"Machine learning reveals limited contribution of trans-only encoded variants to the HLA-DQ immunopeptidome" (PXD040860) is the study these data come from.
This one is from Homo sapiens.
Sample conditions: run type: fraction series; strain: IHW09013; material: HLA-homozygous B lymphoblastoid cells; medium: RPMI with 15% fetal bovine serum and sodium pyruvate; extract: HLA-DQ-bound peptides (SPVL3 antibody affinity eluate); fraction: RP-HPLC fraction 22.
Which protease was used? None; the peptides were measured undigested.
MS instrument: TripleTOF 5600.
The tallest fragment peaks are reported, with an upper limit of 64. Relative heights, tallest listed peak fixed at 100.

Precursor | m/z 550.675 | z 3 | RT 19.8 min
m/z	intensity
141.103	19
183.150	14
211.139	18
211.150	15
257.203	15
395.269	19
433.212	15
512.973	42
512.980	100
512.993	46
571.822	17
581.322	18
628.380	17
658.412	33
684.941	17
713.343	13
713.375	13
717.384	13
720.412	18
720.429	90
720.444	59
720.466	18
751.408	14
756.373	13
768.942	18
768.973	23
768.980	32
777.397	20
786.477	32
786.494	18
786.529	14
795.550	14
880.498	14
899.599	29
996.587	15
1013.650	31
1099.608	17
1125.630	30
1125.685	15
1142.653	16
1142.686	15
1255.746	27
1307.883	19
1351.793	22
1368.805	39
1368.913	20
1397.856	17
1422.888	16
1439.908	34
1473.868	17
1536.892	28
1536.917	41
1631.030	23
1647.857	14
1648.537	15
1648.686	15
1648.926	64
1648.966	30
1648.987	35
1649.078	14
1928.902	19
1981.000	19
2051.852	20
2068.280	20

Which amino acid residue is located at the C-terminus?
That is asparagine (N).

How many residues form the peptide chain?
14 residues in total.

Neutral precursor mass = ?
1649.003 Da; that is (m/z − 1.00728) times 3.

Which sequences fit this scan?
LPALLENLKLRKQN
Match confidence: near certain, 99%

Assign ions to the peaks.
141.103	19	?
183.150	14	a2
211.139	18	b2
211.150	15	?
257.203	15	?
395.269	19	b4
433.212	15	?
512.973	42	?
512.980	100	y13^3
512.993	46	?
571.822	17	y9^2
581.322	18	?
628.380	17	y10^2
658.412	33	y5
684.941	17	y11^2
713.343	13	?
713.375	13	?
717.384	13	?
720.412	18	?
720.429	90	?
720.444	59	y12^2
720.466	18	?
751.408	14	b7
756.373	13	?
768.942	18	?
768.973	23	y13^2
768.980	32	?
777.397	20	?
786.477	32	?
786.494	18	y6
786.529	14	?
795.550	14	?
880.498	14	?
899.599	29	y7
996.587	15	y8-NH3
1013.650	31	y8
1099.608	17	?
1125.630	30	y9-NH3
1125.685	15	?
1142.653	16	y9
1142.686	15	?
1255.746	27	y10
1307.883	19	?
1351.793	22	y11-NH3
1368.805	39	y11
1368.913	20	?
1397.856	17	?
1422.888	16	y12-NH3
1439.908	34	y12
1473.868	17	?
1536.892	28	?
1536.917	41	y13
1631.030	23	?
1647.857	14	?
1648.537	15	?
1648.686	15	?
1648.926	64	?
1648.966	30	?
1648.987	35	?
1649.078	14	?
1928.902	19	?
1981.000	19	?
2051.852	20	?
2068.280	20	?